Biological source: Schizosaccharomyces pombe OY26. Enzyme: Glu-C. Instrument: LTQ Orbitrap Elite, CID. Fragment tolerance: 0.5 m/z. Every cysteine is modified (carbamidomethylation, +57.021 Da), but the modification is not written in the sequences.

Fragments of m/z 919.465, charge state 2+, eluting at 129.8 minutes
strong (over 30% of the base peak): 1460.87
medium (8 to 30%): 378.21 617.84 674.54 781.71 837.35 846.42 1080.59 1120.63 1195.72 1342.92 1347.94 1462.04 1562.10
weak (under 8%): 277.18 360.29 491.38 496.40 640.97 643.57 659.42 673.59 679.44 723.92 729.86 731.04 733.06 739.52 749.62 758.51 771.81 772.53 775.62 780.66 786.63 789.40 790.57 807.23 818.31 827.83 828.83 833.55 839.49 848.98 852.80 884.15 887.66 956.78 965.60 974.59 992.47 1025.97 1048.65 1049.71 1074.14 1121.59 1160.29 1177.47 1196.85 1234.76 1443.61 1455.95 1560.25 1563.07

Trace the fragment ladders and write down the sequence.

Precursor m/z 919.465 at 2+ works out to 1836.915 Da neutral mass.

y series, C-terminal end first, starting from the mass of water plus a proton (19.018):
y2 277.18: +258.16 = possibly E + E
y3 378.21: +101.03 = T
y4 491.38: +113.17 = L/I
y ion 846.42: +355.04 = residues not identified by this step
y ion 1080.59: +234.17 = a gap that may be A + Y, or F + S, or H + P, or M(+15.99) + S (this step gives no order)
y ion 1195.72: +115.13 = D
y ion 1342.92: +147.20 = F
y ion 1455.95: +113.03 = L/I
Whole peptide (MH+) minus the last y ion: 381.97 = residues not identified by this step

Reading the b ions from the N-terminus, with a proton (1.007) as the start:
b ion 496.40: +495.39 = residues not identified by this step
b ion 643.57: +147.17 = F
b ion 758.51: +114.94 = D
b ion 992.47: +233.96 = a gap that may be A + Y, or F + S, or H + P, or M(+15.99) + S (this step gives no order)
b ion 1120.63: +128.16 = K/Q
b ion 1234.76: +114.13 = N
b ion 1347.94: +113.18 = L/I
b ion 1460.87: +112.93 = L/I
b ion 1562.10: +101.23 = T
The gap from the last b ion to the whole peptide (MH+, less water) is 257.81, which corresponds to possibly E + E

Together the steps give <381.97>LFD<233.96>(K/Q)NLLT<258.16>, with each open stretch written as its mass. I and L are not distinguished.

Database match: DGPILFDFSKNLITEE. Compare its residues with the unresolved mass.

- DGPI: calculated 382.185, observed 381.97
- FS: calculated 234.100, observed 233.96
- EE: calculated 258.085, observed 258.16
Total: 1836.915 Da calculated, 1836.915 Da from the precursor.

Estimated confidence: 99%
Ions assigned: {"y2": 277.18, "y3": 378.21, "y4": 491.38, "y7": 846.42, "y9": 1080.59, "y10": 1195.72, "y11": 1342.92, "y12": 1455.95, "y14 2+": 833.55, "b5": 496.40, "b6": 643.57, "b7": 758.51, "b9": 992.47, "b10": 1120.63, "b11": 1234.76, "b11 2+": 617.84, "b12": 1347.94, "b12 2+": 674.54, "b13": 1460.87, "b14": 1562.10, "b14 2+": 781.71, "y3-H2O": 360.29, "b8-H2O": 887.66, "b9-H2O": 974.59, "b10 isotope": 1121.59, "y10 isotope": 1196.85, "b13 isotope": 1462.04, "b14 isotope": 1563.07}